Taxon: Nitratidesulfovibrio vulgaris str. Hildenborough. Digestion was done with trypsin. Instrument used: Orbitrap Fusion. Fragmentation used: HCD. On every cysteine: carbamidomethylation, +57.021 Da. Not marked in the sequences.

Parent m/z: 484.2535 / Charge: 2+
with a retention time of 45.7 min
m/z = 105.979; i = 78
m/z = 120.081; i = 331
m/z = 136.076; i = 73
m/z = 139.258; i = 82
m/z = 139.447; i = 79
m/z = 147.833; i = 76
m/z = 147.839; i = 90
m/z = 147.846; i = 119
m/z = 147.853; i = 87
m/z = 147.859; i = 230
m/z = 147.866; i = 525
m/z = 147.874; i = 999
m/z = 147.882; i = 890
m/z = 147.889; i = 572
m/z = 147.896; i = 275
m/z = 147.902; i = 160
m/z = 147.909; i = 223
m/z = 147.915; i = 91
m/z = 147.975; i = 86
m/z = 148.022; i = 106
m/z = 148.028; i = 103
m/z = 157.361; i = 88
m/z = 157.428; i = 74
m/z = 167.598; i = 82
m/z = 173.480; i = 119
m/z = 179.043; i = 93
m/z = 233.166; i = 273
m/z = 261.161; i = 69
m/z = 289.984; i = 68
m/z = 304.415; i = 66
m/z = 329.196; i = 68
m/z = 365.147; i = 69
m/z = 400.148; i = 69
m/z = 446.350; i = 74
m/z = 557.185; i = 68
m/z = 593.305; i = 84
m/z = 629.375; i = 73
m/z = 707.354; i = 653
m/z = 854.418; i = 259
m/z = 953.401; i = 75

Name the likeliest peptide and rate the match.
LFNTYGPR
Confidence: secure, 99%

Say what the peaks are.
imm(F)	120.081
imm(Y)	136.076
a2	233.166
b2	261.161
y3	329.196
y5	593.305
y6	707.354
y7	854.418

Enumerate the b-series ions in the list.
b2.